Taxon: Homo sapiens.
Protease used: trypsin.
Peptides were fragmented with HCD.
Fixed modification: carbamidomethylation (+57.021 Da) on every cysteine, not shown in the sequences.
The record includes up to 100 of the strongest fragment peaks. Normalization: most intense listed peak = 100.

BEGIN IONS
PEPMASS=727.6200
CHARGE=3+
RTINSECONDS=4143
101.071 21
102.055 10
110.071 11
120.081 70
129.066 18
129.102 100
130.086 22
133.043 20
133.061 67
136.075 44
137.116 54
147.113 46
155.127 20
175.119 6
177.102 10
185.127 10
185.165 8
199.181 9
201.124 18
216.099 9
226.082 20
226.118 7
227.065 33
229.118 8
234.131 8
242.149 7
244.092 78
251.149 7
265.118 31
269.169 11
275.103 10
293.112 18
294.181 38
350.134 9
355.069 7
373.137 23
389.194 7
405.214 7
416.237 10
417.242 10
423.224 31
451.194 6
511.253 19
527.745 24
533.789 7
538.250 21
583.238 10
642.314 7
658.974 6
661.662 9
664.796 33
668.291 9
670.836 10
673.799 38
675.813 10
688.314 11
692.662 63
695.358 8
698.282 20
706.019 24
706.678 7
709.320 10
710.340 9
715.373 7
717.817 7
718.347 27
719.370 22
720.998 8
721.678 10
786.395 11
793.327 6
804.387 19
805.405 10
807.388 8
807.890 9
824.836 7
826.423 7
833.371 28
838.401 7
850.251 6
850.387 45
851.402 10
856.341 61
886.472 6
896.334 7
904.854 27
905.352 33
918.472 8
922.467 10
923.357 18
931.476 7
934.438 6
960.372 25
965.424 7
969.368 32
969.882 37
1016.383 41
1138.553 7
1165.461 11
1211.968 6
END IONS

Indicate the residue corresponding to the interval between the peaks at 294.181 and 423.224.
Between the peaks lies a gap of 129.043, matching glutamate (E), for which the residue mass is 129.043.

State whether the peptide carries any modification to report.
Yes. To be listed: deamidation on N14.

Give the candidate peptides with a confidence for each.
DQECDKFNQCGTCN[+0.9840]EFK, probability 99%

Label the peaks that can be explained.
y1 (147.113); y2 (294.181); y3 (423.224); y4 (538.250); y5 (698.282); y7 (856.341); y8 (1016.383); y13^2 (824.836); y14^2 (904.854); y15^2 (969.368); b2 (244.092); b3 (373.137); b7 (923.357); b9 (1165.461); b9^2 (583.238); y1-H2O (129.102); y1-NH3 (130.086); y3-H2O (405.214); y14-NH3^2 (896.334); y15-H2O^2 (960.372); b2-H2O (226.082); b2-NH3 (227.065); b7-H2O (905.352); a2 (216.099); imm Q (101.071); imm E (102.055); imm F (120.081); imm C(cam) (133.043)

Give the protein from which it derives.
Cathepsin Z (CTSZ, Q9UBR2), residues 161 to 177.

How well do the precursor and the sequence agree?
The calculated m/z equals 727.6154; accordingly, the error equals +6.3 ppm.

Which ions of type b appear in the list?
b2, b3, b7 and b9.